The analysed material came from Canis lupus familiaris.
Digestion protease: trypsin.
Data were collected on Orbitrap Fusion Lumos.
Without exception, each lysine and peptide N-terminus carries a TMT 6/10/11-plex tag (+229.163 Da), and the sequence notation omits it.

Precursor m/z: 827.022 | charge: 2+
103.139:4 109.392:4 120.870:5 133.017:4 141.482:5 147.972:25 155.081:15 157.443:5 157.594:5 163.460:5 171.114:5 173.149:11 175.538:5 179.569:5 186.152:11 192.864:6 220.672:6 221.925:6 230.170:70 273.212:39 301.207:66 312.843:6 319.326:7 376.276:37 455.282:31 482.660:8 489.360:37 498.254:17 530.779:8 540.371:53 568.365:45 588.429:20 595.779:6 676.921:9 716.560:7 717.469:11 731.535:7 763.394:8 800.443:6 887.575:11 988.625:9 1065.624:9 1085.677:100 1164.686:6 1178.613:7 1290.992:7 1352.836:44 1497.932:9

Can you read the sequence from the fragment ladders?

Neutral precursor mass: 1652.029 Da, from m/z 827.022 at charge 2+.

y ladder (C-terminus first), start = water + proton (19.018):
y1 376.276: +357.258 = K(+229.16)
y2 489.360: +113.084 = L/I
y3 588.429: +99.069 = V
y4 717.469: +129.040 = E
y6 887.575: +170.106 = a gap consistent with A + V, or G + L/I
y7 988.625: +101.050 = T
y8 1085.677: +97.052 = P
y? 1352.836: +267.159 = residues not identified by this step
Going from the last y ion to the whole peptide (MH+): 300.20 = A with the terminal +229.16

b series, read from the N-terminus, starting from a proton (1.007):
b1 301.207: +300.200 = A with the terminal +229.16
b3 455.282: +154.075 = a gap consistent with G + P
b4 568.365: +113.083 = L/I
b? 1065.624: +497.259 = residues not identified by this step
b? 1164.686: +99.062 = V
From the last b ion up to MH+ less water: 470.34 = a gap consistent with K(+229.16) + L/I

That gives A[154.075]LPT[170.106]EVLK; these steps do not settle the rest. L = Leu or Ile.

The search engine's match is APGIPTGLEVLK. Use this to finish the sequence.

PG accounts for the 154.075 gap (calc. 154.074).
GL accounts for the 170.106 gap (calc. 170.106).
Calculated mass 1652.028 Da; observed 1652.029 Da.

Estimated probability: 99%
Annotation: 376.28 -> y1 | 489.36 -> y2 | 588.43 -> y3 | 717.47 -> y4 | 887.58 -> y6 | 988.63 -> y7 | 1085.68 -> y8 | 1352.84 -> y11 | 676.92 -> y11^2 | 301.21 -> b1 | 455.28 -> b3 | 568.37 -> b4 | 1065.62 -> b9 | 1164.69 -> b10 | 273.21 -> a1 | 540.37 -> a4 | 155.08 -> internal PG | 171.11 -> internal GI | 498.25 -> internal PTGLE | 230.17 -> whole tag